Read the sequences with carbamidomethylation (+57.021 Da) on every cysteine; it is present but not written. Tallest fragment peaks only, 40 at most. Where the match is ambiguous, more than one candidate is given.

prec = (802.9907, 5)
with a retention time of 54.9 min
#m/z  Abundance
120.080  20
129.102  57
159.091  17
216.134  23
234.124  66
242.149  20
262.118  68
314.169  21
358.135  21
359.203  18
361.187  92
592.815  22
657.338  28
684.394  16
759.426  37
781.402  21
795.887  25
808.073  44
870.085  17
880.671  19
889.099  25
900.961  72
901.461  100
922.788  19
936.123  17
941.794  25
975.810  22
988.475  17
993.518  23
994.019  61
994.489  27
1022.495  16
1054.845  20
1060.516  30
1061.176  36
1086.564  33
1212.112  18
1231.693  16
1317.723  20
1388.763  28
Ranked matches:
1. NFVIQGGDPTGTGTGGESYWGKPFKDEFRPNLSHTGR isolated at M+1 | 0.90
Explained intensity: 65%
Cleavages seen: 14 of 36
Protein match: RING-type E3 ubiquitin-protein ligase PPIL2 (PPIL2, Q13356)
Residues: 327-363
Fragment ions: 592.815 = y_10++, 657.338 = y_11++ +E, 900.961 = y_15++, 993.518 = y_17++ +GK, 1086.564 = y_18++ +W, 808.073 = y_20+++ +SY, 870.085 = y_22+++ +GE, 889.099 = y_23+++ +G, 922.788 = y_24+++ +T, 941.794 = y_25+++ +G, 994.489 = y_27+++ +GT, 1060.516 = y_29+++ +PT, 262.118 = b_2 +NF, 361.187 = b_3 +V, 234.124 = a_2, 242.149 = internal IQ, 358.135 = internal QGGD, 120.080 = Imm-F, 159.091 = Imm-W, 901.461 = y_15++ iso1, 994.019 = y_17++ iso1

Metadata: The specimen is from Homo sapiens. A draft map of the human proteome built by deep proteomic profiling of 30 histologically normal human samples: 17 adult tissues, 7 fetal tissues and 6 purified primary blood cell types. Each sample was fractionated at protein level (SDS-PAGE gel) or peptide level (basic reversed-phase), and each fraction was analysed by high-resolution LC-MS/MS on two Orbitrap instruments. Conditions of this sample: clinical group: histologically normal; time: fetal; material: ovary; extract: basic reversed-phase peptide fractionation; method: basic reversed-phase fractionation, LTQ Orbitrap Elite; fraction: 14. Proteins were proteolysed with trypsin. Fragmentation was done with HCD.